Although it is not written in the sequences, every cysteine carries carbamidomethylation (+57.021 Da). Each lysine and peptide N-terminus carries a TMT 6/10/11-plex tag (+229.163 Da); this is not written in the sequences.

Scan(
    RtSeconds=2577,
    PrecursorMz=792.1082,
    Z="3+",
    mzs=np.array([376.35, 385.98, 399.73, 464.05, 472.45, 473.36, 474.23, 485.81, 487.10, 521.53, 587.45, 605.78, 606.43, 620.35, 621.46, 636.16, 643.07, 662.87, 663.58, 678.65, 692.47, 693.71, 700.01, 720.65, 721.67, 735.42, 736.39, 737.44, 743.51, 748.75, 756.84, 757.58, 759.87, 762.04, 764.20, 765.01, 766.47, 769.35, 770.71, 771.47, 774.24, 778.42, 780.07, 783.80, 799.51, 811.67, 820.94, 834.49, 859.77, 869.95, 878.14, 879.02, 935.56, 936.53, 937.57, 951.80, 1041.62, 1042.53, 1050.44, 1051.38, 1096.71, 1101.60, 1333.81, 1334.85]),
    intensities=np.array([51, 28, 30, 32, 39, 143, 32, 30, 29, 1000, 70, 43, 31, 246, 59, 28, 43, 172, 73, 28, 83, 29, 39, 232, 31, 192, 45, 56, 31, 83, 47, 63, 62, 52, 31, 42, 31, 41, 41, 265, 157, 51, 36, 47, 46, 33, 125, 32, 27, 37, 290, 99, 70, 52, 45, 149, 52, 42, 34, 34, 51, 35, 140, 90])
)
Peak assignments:
376.35	y1
473.36	y2
474.23	y2 13C
521.53	b5 2+
587.45	b1
620.35	y3
621.46	y3 13C
662.87	b8 2+
720.65	b9 2+
735.42	y4
736.39	y4 13C
820.94	b11 2+
834.49	y5
878.14	b12 2+
935.56	y6
936.53	y6 13C
951.80	b13 2+
1041.62	b5
1042.53	b5 13C
1333.81	y10
1334.85	y10 13C
Best hit: KPIEDPAN(deam)DTVDFPK (85%)
Precursor mass error: -0.4 ppm; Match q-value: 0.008; Taxon: Homo sapiens; Precursor neutral mass: 2373.303 Da; Order not shown by the fragments: P2-D5, P6-N8

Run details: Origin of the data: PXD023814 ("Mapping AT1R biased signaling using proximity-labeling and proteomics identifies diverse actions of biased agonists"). The biological source of the sample is Homo sapiens. The study maps proteins near the angiotensin II type 1 receptor (AT1R) after stimulation with six ligands of different bias (full agonist, partial agonist, G protein-biased and beta-arrestin-biased agonists) at 90 s, 10 min and 60 min, using APEX peroxidase proximity labeling in receptor-overexpressing cells. Biotinylated proteins were enriched and quantified by multiplexed TMT proteomics, with four independent experiments per time point. Enzymatic digestion was performed using trypsin. Precursors were fragmented using CID. Expect fragment mass errors of up to 0.5 m/z.